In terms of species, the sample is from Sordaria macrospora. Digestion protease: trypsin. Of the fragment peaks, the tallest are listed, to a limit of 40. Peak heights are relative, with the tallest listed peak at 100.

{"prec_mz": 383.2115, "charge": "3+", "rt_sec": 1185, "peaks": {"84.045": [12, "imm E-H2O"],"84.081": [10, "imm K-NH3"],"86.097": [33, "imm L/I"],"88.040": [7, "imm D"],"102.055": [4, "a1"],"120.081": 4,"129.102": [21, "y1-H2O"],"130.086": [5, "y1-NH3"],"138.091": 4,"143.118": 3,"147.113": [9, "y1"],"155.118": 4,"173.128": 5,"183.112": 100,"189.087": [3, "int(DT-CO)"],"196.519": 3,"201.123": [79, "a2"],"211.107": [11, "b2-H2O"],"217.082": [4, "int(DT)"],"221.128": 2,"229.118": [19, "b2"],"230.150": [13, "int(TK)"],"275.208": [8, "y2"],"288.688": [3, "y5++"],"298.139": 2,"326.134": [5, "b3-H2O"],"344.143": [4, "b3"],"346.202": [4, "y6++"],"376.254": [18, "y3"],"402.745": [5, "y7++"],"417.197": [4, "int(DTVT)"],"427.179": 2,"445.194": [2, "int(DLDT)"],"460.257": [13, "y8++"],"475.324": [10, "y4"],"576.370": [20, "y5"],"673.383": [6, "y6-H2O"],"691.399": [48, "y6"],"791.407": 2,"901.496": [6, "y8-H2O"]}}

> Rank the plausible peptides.
EVDLDTVTKK
Certainty: 0.99